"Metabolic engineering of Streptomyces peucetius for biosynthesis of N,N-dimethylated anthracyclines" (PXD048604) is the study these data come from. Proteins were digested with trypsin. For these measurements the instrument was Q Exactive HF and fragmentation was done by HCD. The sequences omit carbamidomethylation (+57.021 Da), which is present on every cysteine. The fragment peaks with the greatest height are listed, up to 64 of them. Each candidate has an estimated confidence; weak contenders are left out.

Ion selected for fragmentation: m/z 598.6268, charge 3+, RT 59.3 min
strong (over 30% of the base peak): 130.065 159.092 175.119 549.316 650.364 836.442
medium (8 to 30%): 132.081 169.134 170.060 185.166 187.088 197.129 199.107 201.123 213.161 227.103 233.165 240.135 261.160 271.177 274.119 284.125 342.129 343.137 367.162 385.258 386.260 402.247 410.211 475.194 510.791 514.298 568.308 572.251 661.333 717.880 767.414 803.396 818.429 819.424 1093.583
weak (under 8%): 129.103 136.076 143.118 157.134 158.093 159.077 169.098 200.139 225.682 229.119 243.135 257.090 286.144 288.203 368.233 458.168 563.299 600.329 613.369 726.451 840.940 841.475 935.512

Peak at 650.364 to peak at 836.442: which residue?
The step is 186.078; tryptophan (W) has residue mass 186.079 and matches it.

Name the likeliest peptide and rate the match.
WSSNPEGTVWTFNLR [99%]

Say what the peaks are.
175.119 is y1 +R, 288.203 is y2 +L, 402.247 is y3 +N, 549.316 is y4 +F, 650.364 is y5 +T, 836.442 is y6 +W, 935.512 is y7 +V, 1093.583 is y9 +GT, 274.119 is b2 +WS, 475.194 is b4 +SN, 572.251 is b5 +P, 158.093 is y1-17, 271.177 is y2-17, 818.429 is y6-18, 819.424 is y6-17, 410.211 is y6-17^2, 343.137 is b3-18, 458.168 is b4-17, 159.077 is GT internal, 199.107 is PE-28 internal, 201.123 is TV internal, 227.103 is PE internal, 284.125 is PEG internal, 159.092 is W immonium

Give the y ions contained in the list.
y1, y2, y3, y4, y5, y6, y7 and y9.

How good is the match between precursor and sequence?
Expected m/z 598.6250; deviation +2.9 ppm.

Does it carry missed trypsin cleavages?
No.